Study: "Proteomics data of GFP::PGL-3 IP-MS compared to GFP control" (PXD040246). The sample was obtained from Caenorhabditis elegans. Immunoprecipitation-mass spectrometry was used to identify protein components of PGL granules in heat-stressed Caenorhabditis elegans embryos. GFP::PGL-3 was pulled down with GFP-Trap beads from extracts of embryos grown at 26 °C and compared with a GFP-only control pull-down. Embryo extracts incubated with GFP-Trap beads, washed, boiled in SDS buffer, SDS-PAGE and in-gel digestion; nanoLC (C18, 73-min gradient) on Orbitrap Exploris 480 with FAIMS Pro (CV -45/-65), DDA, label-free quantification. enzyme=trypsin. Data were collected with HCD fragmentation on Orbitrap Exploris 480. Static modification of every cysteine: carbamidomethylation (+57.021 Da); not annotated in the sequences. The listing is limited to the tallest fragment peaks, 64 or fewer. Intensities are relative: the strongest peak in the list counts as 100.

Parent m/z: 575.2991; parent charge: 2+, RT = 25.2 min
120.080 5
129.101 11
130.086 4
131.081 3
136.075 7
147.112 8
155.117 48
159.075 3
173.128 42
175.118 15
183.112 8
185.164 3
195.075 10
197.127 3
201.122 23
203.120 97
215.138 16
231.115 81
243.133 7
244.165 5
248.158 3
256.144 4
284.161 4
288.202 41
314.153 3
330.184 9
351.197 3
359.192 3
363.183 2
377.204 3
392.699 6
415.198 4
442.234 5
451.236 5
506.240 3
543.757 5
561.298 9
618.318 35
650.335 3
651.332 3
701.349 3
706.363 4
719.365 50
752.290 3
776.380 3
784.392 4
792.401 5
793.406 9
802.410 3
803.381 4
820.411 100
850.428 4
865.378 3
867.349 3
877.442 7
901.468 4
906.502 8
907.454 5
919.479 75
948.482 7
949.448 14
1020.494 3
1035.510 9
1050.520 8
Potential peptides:
* VMVTTGGTDLR [99%]
PTMs: none
Theoretical neutral mass: 1148.5860 Da
Precursor error: -2.0 ppm
Intensity explained: 69%
From protein: ATP-dependent RNA helicase cgh-1 (cgh-1, Q95YF3)
Position in protein: 142-152
Residues the ladder does not order: G7-D9
Fragment annotation:
  175.118 y1
  288.202 y2
  561.298 y5
  618.318 y6
  719.365 y7
  820.411 y8
  919.479 y9
  1050.520 y10
  231.115 b2
  330.184 b3
  701.349 y7-H2O
  803.381 y8-NH3
  901.468 y9-H2O
  451.236 y9-H2O 2+
  203.120 a2
  131.081 int TG-CO
  159.075 int TG
  173.128 int VT-CO
  183.112 int VT-H2O
  201.122 int VT
  359.192 int VTTG